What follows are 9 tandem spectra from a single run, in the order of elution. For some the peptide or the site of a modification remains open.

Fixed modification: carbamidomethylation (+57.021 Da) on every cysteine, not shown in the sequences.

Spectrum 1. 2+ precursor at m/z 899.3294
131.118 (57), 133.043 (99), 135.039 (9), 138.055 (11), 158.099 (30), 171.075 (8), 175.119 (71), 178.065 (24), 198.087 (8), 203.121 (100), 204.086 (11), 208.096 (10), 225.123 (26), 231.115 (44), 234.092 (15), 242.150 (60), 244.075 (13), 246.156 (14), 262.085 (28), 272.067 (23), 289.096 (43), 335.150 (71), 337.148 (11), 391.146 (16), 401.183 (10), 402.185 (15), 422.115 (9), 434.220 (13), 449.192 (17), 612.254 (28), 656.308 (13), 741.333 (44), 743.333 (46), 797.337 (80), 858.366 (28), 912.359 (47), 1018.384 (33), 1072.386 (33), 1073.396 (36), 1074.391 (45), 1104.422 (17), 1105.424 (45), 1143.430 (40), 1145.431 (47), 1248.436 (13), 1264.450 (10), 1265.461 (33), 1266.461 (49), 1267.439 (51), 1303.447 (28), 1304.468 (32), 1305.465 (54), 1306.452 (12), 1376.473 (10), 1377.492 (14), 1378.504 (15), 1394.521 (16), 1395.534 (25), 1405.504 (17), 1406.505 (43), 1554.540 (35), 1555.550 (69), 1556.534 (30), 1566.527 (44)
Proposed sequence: MVCTCACDGQYNCR as its M+3 isotope
Match probability: 99%
Formula: C67H107N23O25S5
From protein: Uncharacterized protein (DPMN_031324, A0A9D4RH80)
Species: Dreissena polymorpha
Ion assignments: {"175.119": "y1", "335.150": "y2", "449.192": "y3", "612.254": "y4", "797.337": "y6", "912.359": "y7", "1072.386": "y8", "1143.430": "y9", "1303.447": "y10", "231.115": "b2", "391.146": "b3", "203.121": "a2", "422.115": "internal CTC", "133.043": "Imm-C(cam)", "1073.396": "y8 isotope", "1074.391": "y8 2nd isotope"}

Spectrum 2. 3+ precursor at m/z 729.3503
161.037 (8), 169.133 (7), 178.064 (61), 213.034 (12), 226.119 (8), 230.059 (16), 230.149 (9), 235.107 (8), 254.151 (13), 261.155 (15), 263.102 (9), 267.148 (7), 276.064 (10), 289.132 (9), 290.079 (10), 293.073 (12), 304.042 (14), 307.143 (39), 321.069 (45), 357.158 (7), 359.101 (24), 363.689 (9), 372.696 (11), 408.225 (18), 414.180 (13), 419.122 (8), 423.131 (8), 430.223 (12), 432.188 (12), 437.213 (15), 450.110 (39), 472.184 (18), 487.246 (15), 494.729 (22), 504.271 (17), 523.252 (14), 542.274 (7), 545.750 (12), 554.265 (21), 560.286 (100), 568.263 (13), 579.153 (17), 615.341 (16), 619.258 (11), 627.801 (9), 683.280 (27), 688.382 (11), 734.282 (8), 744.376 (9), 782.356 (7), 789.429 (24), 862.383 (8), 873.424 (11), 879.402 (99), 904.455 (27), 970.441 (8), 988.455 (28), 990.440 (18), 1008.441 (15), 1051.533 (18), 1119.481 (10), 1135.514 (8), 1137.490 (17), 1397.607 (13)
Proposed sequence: RLCGKEEDFFDTKPGVCK
Match probability: 75%
Ion assignments: {"307.143": "y2", "560.286": "y5", "688.382": "y6", "789.429": "y7", "904.455": "y8", "1051.533": "y9", "430.223": "b3", "487.246": "b4", "615.341": "b5", "744.376": "b6", "372.696": "b6²⁺", "873.424": "b7", "437.213": "b7²⁺", "988.455": "b8", "494.729": "b8²⁺", "1135.514": "b9", "568.263": "b9²⁺", "1397.607": "b11", "289.132": "y2-H2O", "363.689": "b6-H2O²⁺", "970.441": "b8-H2O", "254.151": "internal PGV", "414.180": "internal PGVC"}

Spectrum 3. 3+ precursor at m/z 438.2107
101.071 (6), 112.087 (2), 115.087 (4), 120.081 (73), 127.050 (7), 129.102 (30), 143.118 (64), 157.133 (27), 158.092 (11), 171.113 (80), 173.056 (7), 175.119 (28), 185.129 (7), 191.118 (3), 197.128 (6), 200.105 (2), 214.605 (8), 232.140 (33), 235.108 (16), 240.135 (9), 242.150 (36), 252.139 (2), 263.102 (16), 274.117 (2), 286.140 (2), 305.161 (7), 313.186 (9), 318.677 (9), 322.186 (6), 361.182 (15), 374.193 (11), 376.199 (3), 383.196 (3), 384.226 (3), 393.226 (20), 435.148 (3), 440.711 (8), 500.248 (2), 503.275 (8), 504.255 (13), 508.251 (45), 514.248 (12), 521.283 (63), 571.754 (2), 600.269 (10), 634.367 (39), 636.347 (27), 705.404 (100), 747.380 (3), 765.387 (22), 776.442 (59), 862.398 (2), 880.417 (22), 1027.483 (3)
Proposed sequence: IGDFDEKFEGR
Match probability: 99%
Formula: C58H85N15O20
From protein: Uncharacterized protein (DPMN_121836, A0A9D4GNJ1)
Species: Dreissena polymorpha
Ion assignments: {"175.119": "y1", "232.140": "y2", "361.182": "y3", "508.251": "y4", "636.347": "y5", "318.677": "y5²⁺", "765.387": "y6", "383.196": "y6²⁺", "880.417": "y7", "440.711": "y7²⁺", "1027.483": "y8", "514.248": "y8²⁺", "571.754": "y9²⁺", "600.269": "y10²⁺", "171.113": "b2", "286.140": "b3", "158.092": "y1-NH3", "747.380": "y6-H2O", "374.193": "y6-H2O²⁺", "862.398": "y7-H2O", "143.118": "a2", "173.056": "internal GD", "235.108": "internal DF-CO", "263.102": "internal DF", "435.148": "internal GDFD", "112.087": "Imm-R-NH3", "120.081": "Imm-F"}

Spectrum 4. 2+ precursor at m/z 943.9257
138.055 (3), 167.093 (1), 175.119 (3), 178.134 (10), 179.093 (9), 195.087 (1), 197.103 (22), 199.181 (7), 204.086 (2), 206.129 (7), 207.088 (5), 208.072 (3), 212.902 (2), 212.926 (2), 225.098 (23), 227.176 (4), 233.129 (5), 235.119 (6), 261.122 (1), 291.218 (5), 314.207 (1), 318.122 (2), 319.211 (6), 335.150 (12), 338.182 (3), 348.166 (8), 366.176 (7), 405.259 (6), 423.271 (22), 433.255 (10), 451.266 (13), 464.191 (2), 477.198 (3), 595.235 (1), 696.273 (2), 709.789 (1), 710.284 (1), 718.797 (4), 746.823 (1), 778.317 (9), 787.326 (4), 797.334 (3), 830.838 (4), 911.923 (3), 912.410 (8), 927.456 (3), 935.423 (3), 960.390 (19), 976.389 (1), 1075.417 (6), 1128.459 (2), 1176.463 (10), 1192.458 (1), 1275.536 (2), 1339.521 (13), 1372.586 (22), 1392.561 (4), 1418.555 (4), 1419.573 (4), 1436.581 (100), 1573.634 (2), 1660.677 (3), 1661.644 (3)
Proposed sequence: LISHPYTDYTTMECR
Match probability: 75%
Ion assignments: {"175.119": "y1", "335.150": "y2", "464.191": "y3", "595.235": "y4", "696.273": "y5", "797.334": "y6", "960.390": "y7", "1075.417": "y8", "1176.463": "y9", "1339.521": "y10", "1436.581": "y11", "718.797": "y11²⁺", "1573.634": "y12", "787.326": "y12²⁺", "1660.677": "y13", "830.838": "y13²⁺", "227.176": "b2", "314.207": "b3", "451.266": "b4", "927.456": "b8", "318.122": "y2-NH3", "1418.555": "y11-H2O", "1419.573": "y11-NH3", "709.789": "y11-H2O²⁺", "710.284": "y11-NH3²⁺", "778.317": "y12-H2O²⁺", "433.255": "b4-H2O", "199.181": "a2", "423.271": "a4", "935.423": "parent-NH3²⁺", "197.103": "internal SH-CO", "207.088": "internal SH-H2O", "225.098": "internal SH", "233.129": "internal PY-CO", "235.119": "internal HP", "261.122": "internal PY", "338.182": "internal ISH", "477.198": "internal PYTD"}

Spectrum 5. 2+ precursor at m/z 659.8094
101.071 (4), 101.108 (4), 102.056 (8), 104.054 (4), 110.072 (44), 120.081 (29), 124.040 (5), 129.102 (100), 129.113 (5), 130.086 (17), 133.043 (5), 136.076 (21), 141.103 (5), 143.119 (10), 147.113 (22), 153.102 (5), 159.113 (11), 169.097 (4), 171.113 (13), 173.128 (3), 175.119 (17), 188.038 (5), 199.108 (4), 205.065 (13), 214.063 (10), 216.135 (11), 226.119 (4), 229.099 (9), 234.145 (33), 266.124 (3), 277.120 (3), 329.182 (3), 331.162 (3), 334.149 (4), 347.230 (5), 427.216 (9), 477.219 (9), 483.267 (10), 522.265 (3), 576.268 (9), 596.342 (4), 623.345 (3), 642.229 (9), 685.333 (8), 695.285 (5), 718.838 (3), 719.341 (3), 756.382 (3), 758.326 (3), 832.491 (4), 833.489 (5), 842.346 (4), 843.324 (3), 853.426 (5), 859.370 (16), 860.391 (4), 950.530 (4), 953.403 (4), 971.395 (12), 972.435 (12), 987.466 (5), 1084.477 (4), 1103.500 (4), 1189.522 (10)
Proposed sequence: KSDGCFFEISK as its M+1 isotope
Match probability: 99%
Formula: C58H88N14O19S
From protein: beta-N-acetylhexosaminidase (DPMN_001001, A0A9D4MGY9)
Species: Dreissena polymorpha
Ion assignments: {"147.113": "y1", "234.145": "y2", "347.230": "y3", "623.345": "y5", "987.466": "y8", "1189.522": "y10", "216.135": "b2", "331.162": "b3", "695.285": "b6", "842.346": "b7", "971.395": "b8", "1084.477": "b9", "129.102": "y1-H2O", "130.086": "y1-NH3", "199.108": "b2-NH3", "101.108": "a1", "102.056": "Imm-E", "120.081": "Imm-F", "133.043": "Imm-C(cam)"}

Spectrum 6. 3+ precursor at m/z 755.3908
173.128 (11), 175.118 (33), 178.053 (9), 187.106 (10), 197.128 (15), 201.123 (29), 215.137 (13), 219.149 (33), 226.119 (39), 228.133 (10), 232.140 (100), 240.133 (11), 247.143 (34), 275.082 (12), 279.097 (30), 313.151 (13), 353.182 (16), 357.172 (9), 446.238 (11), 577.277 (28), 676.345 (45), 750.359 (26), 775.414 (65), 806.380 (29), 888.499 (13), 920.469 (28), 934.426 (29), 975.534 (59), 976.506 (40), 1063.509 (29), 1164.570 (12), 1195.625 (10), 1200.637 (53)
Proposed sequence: YDGNQKDLKPQSIVVMVDGR as its M+2 isotope
Match probability: 95%
Formula: C97H160N28O32S
From protein: VWFD domain-containing protein (DPMN_105036, A0A9D4H8U5)
Species: Dreissena polymorpha
Ion assignments: {"175.118": "y1", "232.140": "y2", "446.238": "y4", "577.277": "y5", "676.345": "y6", "775.414": "y7", "888.499": "y8", "975.534": "y9", "1200.637": "y11", "279.097": "b2", "934.426": "b8", "173.128": "internal SI-CO", "201.123": "internal SI", "226.119": "internal PQ", "313.151": "internal PQS"}

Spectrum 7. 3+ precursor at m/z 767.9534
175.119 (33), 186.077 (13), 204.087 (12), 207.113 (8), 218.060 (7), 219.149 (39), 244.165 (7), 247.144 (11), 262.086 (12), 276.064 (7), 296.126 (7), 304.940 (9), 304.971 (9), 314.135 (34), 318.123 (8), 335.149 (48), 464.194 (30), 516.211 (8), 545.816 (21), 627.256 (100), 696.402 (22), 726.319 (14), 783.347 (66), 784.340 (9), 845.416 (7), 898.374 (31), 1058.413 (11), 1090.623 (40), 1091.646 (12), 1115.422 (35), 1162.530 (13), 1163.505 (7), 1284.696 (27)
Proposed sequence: VFGDNMTCTCGCDGVYECR as its M+1 isotope
Match probability: 80%
Close rivals: VFGDN[Deamidated]MTCTCGCDGVYECR, 20%
From protein: Uncharacterized protein (DPMN_031324, A0A9D4RH80)
Species: Dreissena polymorpha
Ion assignments under the best match: {"175.119": "y1", "335.149": "y2", "464.194": "y3", "627.256": "y4", "314.135": "y4²⁺", "726.319": "y5", "783.347": "y6", "898.374": "y7", "1058.413": "y8", "1115.422": "y9", "247.144": "b2", "318.123": "y2-NH3", "516.211": "b5-NH3", "219.149": "a2", "218.060": "internal CG", "262.086": "internal TC", "276.064": "internal CD"}

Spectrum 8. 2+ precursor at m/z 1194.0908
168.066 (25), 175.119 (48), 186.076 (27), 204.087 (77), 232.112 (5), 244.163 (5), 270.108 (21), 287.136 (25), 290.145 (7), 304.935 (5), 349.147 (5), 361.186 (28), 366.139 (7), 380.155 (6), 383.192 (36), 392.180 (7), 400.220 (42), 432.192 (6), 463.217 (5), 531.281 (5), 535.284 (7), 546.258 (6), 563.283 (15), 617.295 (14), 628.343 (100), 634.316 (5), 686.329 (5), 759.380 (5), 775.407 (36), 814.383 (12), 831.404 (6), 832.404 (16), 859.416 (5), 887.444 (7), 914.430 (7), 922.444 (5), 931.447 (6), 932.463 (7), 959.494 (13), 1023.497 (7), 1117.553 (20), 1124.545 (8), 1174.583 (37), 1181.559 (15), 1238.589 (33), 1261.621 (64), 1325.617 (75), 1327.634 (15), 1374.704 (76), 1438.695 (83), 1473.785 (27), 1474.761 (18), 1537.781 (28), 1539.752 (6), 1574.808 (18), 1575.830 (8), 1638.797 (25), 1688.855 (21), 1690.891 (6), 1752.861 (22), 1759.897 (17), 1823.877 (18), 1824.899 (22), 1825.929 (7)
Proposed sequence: KDLWSNVVMSGGSTM[Oxidation]FPGIADR as its M+3 isotope
Match probability: 40%
Close rivals: KDLWSNVVM[Oxidation]SGGSTMFPGIADR as its M+3 isotope, 25%
Ion assignments under the best match: {"175.119": "y1", "290.145": "y2", "361.186": "y3", "531.281": "y5", "628.343": "y6", "775.407": "y7", "922.444": "y8", "1023.497": "y9", "959.494": "y9-CH4SO"}

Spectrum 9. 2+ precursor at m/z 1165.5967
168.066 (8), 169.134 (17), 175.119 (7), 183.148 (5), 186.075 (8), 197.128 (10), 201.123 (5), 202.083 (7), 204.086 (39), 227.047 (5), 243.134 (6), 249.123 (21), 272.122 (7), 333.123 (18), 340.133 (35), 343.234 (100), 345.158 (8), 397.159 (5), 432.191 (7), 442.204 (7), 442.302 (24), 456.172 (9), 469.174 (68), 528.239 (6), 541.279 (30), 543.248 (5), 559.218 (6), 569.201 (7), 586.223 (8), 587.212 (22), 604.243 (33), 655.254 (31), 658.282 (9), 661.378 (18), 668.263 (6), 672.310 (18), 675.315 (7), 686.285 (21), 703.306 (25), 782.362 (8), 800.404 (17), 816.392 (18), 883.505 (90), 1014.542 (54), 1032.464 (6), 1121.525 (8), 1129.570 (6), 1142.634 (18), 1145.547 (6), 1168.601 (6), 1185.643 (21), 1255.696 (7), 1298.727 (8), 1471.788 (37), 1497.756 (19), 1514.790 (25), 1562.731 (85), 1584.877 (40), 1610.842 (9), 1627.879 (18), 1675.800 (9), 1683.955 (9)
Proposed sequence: DGVSNMVISEIK[Carbamyl]MPTGWVPVK
Match probability: 90%
Formula: C103H168N26O31S2
From protein: Uncharacterized protein (DPMN_108189, A0A9D4QKP6)
Species: Dreissena polymorpha
Ion assignments: {"343.234": "y3", "442.302": "y4", "883.505": "y8", "1014.542": "y9", "1185.643": "y10", "1298.727": "y11", "1514.790": "y13", "1627.879": "y14", "272.122": "b3", "604.243": "b6", "703.306": "b7", "816.392": "b8", "1032.464": "b10", "1145.547": "b11", "1610.842": "y14-NH3", "456.172": "b5-NH3", "586.223": "b6-H2O", "587.212": "b6-NH3", "686.285": "b7-NH3", "675.315": "a7", "169.134": "internal VP-CO", "197.128": "internal VP", "201.123": "internal IS", "202.083": "internal SN", "243.134": "internal EI", "333.123": "internal SNM", "345.158": "internal NMV", "432.191": "internal VSNM", "541.279": "internal PTGWV"}

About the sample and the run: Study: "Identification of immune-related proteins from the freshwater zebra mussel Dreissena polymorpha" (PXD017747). Derived from Dreissena polymorpha. Proteins were digested with trypsin. Instrument | Q Exactive HF.